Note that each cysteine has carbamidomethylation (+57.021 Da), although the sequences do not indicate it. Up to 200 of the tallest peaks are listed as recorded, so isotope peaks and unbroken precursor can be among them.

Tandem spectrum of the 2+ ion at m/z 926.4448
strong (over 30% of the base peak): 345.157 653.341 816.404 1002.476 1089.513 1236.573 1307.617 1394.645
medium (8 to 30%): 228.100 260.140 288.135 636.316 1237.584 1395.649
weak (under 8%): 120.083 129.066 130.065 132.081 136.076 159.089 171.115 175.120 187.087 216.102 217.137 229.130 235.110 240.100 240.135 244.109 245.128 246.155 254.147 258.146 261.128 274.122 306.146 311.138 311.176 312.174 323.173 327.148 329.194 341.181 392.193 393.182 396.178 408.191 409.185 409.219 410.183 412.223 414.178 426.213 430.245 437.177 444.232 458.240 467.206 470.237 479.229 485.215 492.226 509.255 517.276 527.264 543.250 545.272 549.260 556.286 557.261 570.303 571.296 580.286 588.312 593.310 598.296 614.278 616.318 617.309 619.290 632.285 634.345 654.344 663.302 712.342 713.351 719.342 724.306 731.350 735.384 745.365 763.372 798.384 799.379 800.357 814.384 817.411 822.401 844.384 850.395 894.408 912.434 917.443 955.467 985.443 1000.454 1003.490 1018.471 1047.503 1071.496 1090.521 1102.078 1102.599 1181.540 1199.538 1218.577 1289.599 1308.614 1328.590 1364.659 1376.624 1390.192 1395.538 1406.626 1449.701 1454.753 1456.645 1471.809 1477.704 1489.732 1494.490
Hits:
* TWGLSAFSWYPFYAR, 0.99
Modified residues: none
Chemical formula: C93H118N20O21
Monoisotopic mass: 1850.8780 Da
Mass error: -1.6 ppm
Matched intensity: 84%
Bonds covered: 13 of 14
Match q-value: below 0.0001
Neutral mass: 1850.875 Da
Fragment ions: 120.083 (imm(F)); 136.076 (imm(Y)); 159.089 (imm(W)); 175.120 (y1); 229.130 (y2-NH3); 235.110 (int FS); 240.135 (int GLS-H2O); 244.109 (int WG); 245.128 (int PF); 246.155 (y2); 258.146 (int GLS); 260.140 (a2); 288.135 (b2); 306.146 (int SAF); 311.138 (int FY); 327.148 (b3-H2O); 345.157 (b3); 392.193 (y3-NH3); 408.191 (int YPF); 409.219 (y3); 430.245 (a4); 458.240 (b4); 479.229 (int PFYA); 492.226 (int AFSW); 517.276 (a5); 527.264 (b5-H2O); 545.272 (b5); 556.286 (y4); 588.312 (a6); 598.296 (b6-H2O); 616.318 (b6); 636.316 (y5-NH3); 653.341 (y5); 654.344 (y5 isotope); 735.384 (a7); 745.365 (b7-H2O); 763.372 (b7); 799.379 (y6-NH3); 816.404 (y6); 817.411 (y6 isotope); 850.395 (b8); 917.443 (p-H2O++); 985.443 (y7-NH3); 1002.476 (y7); 1018.471 (b9-H2O); 1071.496 (y8-H2O); 1089.513 (y8); 1090.521 (y8 isotope); 1181.540 (b10-H2O); 1199.538 (b10); 1218.577 (y9-H2O); 1236.573 (y9); 1237.584 (y9 isotope); 1289.599 (y10-H2O); 1307.617 (y10); 1308.614 (y10 isotope); 1376.624 (y11-H2O); 1394.645 (y11); 1395.649 (y11 isotope); 1489.732 (y12-H2O)

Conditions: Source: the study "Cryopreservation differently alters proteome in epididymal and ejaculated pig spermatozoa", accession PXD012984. The sample under study is from Sus scrofa domesticus. Experimental condition: material: spermatozoa. For digestion, trypsin was used. Which instrument? TripleTOF 5600.